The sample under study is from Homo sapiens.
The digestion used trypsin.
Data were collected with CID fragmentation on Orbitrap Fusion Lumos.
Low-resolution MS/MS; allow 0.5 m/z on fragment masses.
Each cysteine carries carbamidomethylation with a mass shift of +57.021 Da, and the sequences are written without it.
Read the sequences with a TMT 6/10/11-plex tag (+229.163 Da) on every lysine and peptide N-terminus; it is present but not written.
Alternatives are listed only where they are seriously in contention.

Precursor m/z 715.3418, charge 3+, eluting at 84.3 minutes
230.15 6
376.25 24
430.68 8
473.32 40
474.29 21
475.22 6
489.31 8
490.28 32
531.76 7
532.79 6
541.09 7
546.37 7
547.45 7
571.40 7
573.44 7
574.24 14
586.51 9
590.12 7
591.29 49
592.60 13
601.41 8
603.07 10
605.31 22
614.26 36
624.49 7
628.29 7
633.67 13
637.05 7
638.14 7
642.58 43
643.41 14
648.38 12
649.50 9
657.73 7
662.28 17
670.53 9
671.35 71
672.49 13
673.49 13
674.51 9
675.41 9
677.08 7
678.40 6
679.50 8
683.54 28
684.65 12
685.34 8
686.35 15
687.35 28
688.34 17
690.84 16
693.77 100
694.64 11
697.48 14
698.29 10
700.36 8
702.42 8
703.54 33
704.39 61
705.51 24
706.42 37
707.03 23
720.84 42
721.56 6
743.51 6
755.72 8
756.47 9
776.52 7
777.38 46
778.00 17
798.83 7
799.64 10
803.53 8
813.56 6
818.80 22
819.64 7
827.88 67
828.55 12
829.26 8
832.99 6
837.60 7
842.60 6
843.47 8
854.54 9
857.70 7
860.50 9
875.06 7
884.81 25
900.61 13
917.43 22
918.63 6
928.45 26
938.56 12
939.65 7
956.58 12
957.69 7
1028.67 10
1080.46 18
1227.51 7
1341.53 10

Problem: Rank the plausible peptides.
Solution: SDSEGPYDFGGVLTNSNR [99%]

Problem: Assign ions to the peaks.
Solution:
376.25	y3
490.28	y4
574.24	y5-NH3
591.29	y5
605.31	b9-H2O++
614.26	b9++
642.58	b10++
648.38	b4
662.28	b11-H2O++
671.35	b11++
686.35	y6-H2O
687.35	b5-H2O or y6-NH3
704.39	y6
705.51	y6 iso1
720.84	b12++ or y13++
777.38	b13++
803.53	y7
813.56	y15++
827.88	b14++
843.47	y8-NH3
860.50	y8
884.81	b15++
917.43	y9
918.63	y9 iso1
928.45	b16++
1080.46	b8
1227.51	b9
1341.53	b11

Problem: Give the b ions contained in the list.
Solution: b4, b8, b9, b10, b11, b13, b14, b15 and b16.

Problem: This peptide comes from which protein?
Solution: Protein SCAI (SCAI, Q8N9R8), residues 378 to 395.

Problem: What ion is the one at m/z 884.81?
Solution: The ion observed at m/z 884.81 is b15++. It represents the first 15 residues (SDSEGPYDFGGVLTN), charge 2+.

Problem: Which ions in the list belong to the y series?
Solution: y3, y4, y5, y6, y7, y8, y9 and y15.